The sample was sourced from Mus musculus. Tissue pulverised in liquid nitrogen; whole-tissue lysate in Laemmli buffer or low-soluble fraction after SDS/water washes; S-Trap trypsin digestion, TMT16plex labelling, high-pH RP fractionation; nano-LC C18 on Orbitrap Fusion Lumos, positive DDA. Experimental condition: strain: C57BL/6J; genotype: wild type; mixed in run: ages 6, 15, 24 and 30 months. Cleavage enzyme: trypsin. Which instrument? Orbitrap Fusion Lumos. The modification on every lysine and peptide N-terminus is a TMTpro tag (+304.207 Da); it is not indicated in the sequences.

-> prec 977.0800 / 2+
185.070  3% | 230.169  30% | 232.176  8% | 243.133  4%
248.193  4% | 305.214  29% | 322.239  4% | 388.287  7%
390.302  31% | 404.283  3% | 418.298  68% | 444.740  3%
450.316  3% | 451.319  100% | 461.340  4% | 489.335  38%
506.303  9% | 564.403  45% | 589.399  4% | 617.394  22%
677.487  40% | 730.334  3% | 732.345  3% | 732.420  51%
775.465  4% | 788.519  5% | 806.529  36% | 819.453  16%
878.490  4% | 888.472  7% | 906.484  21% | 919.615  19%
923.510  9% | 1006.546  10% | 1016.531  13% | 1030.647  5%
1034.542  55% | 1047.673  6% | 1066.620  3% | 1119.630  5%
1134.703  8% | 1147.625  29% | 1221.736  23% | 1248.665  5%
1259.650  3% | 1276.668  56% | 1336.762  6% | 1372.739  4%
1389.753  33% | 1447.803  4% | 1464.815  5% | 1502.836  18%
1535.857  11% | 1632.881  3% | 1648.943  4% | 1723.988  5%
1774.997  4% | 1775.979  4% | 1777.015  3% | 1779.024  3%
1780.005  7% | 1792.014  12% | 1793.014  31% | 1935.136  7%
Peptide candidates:
- LAQDSSQIELLK - 0.99
PTMs: only the fixed ones
Elemental formula: C74[13C]14H151N17[15N]4O27
Calculated monoisotopic mass: 1952.1439 Da
Cleavages seen: 11 of 11
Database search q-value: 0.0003
Source protein: Ryanodine receptor 1 (Ryr1, E9PZQ0)
Location: 4006-4017
Organism: Mus musculus
Precursor neutral mass: 1952.145 Da
Matched peaks: 451.319 y1 | 564.403 y2 | 677.487 y3 | 806.529 y4 | 919.615 y5 | 1047.673 y6 | 1134.703 y7 | 1221.736 y8 | 1336.762 y9 | 1464.815 y10 | 1535.857 y11 | 418.298 b1 | 489.335 b2 | 617.394 b3 | 732.420 b4 | 819.453 b5 | 906.484 b6 | 1034.542 b7 | 1147.625 b8 | 1276.668 b9 | 1389.753 b10 | 1502.836 b11 | 788.519 y4-H2O | 1030.647 y6-NH3 | 1447.803 y10-NH3 | 888.472 b6-H2O | 1016.531 b7-H2O | 1259.650 b9-NH3 | 390.302 a1 | 461.340 a2 | 589.399 a3 | 878.490 a6 | 1006.546 a7 | 1119.630 a8 | 1248.665 a9 | 243.133 internal IE | 305.214 cleaved tag